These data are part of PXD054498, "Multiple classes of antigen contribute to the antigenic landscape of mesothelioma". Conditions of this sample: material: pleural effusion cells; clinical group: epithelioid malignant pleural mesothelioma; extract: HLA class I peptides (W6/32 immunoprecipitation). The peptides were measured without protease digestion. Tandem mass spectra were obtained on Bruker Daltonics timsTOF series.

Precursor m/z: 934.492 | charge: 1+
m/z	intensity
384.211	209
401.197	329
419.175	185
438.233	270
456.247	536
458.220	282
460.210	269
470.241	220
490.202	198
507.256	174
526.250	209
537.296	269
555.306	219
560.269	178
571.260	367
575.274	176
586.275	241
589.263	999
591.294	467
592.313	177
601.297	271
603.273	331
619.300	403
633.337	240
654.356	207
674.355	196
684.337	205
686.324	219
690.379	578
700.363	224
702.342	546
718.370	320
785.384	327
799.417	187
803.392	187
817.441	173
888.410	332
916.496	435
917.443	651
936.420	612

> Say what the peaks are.
401.197: internal TGEI, 460.210: b5, 571.260: b6-18, 589.263: b6, 633.337: y6, 674.355: a7, 684.337: b7-18, 702.342: b7, 785.384: b8-18, 803.392: b8, 916.496: p-18, 917.443: p-17

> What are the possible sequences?
VAMTGEITL (99%)

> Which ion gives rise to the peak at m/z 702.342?
The signal at m/z 702.342 corresponds to b7, namely the first 7 residues (VAMTGEI), charge 1+.

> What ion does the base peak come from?
Identity of m/z 589.263: b6 - the first 6 residues (VAMTGE), charge 1+.

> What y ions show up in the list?
y6.

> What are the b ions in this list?
b5, b6, b7 and b8.